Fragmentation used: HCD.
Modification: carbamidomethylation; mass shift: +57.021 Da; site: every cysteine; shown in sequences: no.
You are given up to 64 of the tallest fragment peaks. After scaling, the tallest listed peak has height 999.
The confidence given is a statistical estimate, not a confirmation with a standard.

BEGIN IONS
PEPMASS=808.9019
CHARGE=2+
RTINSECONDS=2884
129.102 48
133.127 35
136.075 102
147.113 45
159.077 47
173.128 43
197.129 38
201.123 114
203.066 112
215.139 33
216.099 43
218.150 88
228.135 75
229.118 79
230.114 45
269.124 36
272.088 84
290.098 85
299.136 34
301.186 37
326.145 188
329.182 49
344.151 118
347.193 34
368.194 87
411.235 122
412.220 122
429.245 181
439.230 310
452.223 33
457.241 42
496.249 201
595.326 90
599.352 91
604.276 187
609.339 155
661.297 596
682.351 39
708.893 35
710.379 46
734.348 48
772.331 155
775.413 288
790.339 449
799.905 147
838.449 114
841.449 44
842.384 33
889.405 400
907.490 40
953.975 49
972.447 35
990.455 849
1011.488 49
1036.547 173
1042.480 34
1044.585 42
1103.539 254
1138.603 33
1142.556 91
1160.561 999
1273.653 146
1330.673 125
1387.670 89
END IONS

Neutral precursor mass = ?
Computed: 1615.789 Da. Method: (m/z − 1.00728) × 2.

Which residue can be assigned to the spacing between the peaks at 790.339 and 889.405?
The interval measures 99.066 and matches valine (V), residue mass 99.068.

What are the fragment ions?
- 147.113: y1 +K
- 218.150: y2 +A
- 347.193: y3 +E
- 604.276: y5 +PC
- 661.297: y6 +G
- 790.339: y7 +E
- 889.405: y8 +V
- 990.455: y9 +T
- 1103.539: y10 +L
- 1160.561: y11 +G
- 1273.653: y12 +L
- 1330.673: y13 +G
- 230.114: b3 +AGT
- 457.241: b6 +GGL
- 129.102: y1-H2O
- 201.123: y2-NH3
- 329.182: y3-H2O
- 772.331: y7-H2O
- 972.447: y9-H2O
- 1142.556: y11-H2O
- 269.124: b4-H2O
- 326.145: b5-H2O
- 439.230: b6-H2O
- 496.249: b7-H2O
- 609.339: b8-H2O
- 710.379: b9-H2O
- 429.245: a6
- 159.077: GT internal
- 197.129: LT-H2O internal
- 215.139: LT internal
- 216.099: GTG internal
- 228.135: GGL internal
- 229.118: VE internal

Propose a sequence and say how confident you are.
AGTGGLGLTVEGPCEAK (confidence 0.99)

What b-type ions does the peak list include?
b3 and b6.

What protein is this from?
Filamin-B (FLNB, O75369), residues 1068 to 1084 (other genes whose proteins hold it: 1).